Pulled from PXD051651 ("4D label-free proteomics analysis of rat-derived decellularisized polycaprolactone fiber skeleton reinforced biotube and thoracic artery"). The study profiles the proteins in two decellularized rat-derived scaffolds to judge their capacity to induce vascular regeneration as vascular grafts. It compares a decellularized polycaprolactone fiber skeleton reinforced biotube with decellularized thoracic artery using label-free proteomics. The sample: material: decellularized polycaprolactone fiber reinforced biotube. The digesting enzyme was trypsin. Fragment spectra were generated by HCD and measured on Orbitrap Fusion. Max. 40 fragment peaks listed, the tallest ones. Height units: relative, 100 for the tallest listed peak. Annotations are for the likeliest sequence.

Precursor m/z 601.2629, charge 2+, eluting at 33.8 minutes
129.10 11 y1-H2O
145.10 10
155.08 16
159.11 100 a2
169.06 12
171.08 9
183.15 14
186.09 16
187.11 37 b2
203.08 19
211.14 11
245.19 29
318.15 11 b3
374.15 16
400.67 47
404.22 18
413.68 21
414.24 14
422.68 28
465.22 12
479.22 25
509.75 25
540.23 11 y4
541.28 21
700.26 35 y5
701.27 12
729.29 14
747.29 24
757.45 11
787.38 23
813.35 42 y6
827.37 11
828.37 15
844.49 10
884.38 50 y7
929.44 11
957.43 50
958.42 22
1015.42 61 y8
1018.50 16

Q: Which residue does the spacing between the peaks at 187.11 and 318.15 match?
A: That is a gap of 131.04, so it matches methionine (M) (residue mass 131.04).

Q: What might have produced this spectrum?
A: SVMAIC(+57.02)DYDK [very strong, 99%]